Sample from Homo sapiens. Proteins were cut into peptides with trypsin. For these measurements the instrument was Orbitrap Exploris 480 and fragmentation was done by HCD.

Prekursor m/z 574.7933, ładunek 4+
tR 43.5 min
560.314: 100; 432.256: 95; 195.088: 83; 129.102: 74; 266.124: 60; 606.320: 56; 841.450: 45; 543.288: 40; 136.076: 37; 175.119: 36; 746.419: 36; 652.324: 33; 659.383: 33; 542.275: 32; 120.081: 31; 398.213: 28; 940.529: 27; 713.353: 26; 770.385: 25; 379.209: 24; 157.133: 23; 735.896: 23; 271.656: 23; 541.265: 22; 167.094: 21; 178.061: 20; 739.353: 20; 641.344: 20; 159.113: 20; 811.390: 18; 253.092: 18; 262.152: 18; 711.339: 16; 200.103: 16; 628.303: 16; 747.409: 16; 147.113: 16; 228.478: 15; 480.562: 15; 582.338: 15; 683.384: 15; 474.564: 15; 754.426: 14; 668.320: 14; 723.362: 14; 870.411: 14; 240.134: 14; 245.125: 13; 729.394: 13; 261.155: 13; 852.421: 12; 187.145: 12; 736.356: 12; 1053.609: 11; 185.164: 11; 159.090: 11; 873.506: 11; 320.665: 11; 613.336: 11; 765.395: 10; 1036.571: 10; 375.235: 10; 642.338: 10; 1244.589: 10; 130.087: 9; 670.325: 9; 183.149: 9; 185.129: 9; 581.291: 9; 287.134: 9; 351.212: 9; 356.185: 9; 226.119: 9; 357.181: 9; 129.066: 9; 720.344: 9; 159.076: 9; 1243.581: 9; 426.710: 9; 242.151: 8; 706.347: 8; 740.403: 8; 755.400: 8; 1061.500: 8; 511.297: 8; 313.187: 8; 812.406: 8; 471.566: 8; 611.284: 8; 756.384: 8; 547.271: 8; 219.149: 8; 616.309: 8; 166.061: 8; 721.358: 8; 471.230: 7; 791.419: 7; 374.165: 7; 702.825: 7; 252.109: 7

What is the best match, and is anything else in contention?
ALQHMAAM[+15.9949]SSAQIVSATAIHNK (fairly confident); ALQHM[+15.9949]AAMSSAQIVSATAIHNK (doubtful)

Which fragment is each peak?
147.113 [y1]; 261.155 [y2]; 398.213 [y3]; 511.297 [y4]; 582.338 [y5]; 683.384 [y6]; 754.426 [y7]; 841.450 [y8]; 940.529 [y9]; 1053.609 [y10]; 616.309 [y18(3+)]; 185.129 [b2]; 313.187 [b3]; 581.291 [b5]; 652.324 [b6]; 723.362 [b7]; 870.411 [b8]; 129.102 [y1-18]; 130.087 [y1-17]; 1036.571 [y10-17]; 706.347 [b7-17]; 157.133 [a2]

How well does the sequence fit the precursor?
The deviation from the calculated m/z of 574.7939 is -1.0 ppm.

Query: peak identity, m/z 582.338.
Ion: y5. m/z: 582.338. Corresponds to the last 5 residues (AIHNK), charge 1+.

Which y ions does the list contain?
y1, y2, y3, y4, y5, y6, y7, y8, y9, y10 and y18.